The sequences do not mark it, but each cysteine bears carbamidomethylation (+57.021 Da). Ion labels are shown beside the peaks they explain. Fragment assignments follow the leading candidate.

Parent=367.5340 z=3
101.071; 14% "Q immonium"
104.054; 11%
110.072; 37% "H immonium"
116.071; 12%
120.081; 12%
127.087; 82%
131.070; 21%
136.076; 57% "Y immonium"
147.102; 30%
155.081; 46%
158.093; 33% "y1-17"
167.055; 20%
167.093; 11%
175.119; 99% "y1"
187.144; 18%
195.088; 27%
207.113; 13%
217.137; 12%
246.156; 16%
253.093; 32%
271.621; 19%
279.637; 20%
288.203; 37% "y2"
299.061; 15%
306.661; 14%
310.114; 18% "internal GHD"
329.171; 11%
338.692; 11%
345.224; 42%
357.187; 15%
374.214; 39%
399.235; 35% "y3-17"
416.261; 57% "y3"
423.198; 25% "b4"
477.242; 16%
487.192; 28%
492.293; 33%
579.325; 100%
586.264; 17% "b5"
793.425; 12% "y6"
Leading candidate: LGHDYVQLR
Confidence: 0.99
PTMs: none; Chemical formula: C49H77N15O14; Precursor error: +2.5 ppm; Cleavages seen: 6 of 8; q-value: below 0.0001; Protein match: Calcium-transporting ATPase (CHLRE_02g145100v5, A0A2K3E3U6); Protein positions: 455-463; Protein's organism: Chlamydomonas reinhardtii; Measured neutral mass: 1099.580 Da; Order taken from the database: L1-H3

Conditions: The sample under study is from Chlamydomonas reinhardtii. Proteolysis: trypsin. Data were collected with HCD fragmentation on Q Exactive HF.